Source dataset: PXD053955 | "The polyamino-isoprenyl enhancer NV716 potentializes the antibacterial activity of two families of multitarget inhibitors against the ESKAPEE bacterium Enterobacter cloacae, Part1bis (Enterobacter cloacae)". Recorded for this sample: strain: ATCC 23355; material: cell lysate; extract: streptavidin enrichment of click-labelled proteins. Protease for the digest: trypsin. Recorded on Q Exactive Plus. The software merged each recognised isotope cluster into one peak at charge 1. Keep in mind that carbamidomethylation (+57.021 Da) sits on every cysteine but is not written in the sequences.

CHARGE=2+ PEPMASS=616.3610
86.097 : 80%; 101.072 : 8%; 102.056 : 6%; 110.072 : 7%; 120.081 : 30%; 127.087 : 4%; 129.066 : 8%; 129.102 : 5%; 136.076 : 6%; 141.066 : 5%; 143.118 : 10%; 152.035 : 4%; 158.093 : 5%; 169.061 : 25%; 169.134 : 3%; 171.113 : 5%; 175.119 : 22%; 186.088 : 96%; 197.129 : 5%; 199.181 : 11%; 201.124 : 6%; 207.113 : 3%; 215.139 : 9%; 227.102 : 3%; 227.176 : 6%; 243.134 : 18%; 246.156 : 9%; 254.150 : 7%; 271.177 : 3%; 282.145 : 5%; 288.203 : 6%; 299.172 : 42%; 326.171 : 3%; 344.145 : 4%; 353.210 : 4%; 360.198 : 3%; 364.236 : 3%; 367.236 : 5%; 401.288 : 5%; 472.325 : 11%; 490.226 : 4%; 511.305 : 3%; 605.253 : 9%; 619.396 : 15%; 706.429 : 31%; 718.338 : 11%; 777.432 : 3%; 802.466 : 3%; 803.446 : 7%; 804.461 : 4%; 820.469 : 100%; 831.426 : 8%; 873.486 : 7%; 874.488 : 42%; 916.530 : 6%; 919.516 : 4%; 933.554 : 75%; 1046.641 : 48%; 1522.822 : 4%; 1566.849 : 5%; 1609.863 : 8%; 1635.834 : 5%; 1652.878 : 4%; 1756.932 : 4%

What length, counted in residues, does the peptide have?
11 residues in total.

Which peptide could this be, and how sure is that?
GQLLNSFALLR
Chance of being right: 0.99
Lower-ranked matches: none close

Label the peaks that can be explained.
175.119  y1
288.203  y2
401.288  y3
472.325  y4
619.396  y5
706.429  y6
820.469  y7
933.554  y8
1046.641  y9
186.088  b2
299.172  b3
802.466  y7-18
803.446  y7-17
916.530  y8-17
169.061  b2-17
282.145  b3-17
158.093  a2
271.177  a3
199.181  int. LL-28
227.176  int. LL
86.097  immonium L/I
101.072  immonium Q
120.081  immonium F

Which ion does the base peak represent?
The peak at m/z 820.469 belongs to y7, i.e. the last 7 residues (NSFALLR), charge 1+.

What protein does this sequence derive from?
Formate dehydrogenase-N subunit alpha (TUM16652_35640, A0ABD0BY90), residues 505 to 515 (shared; other genes: 2).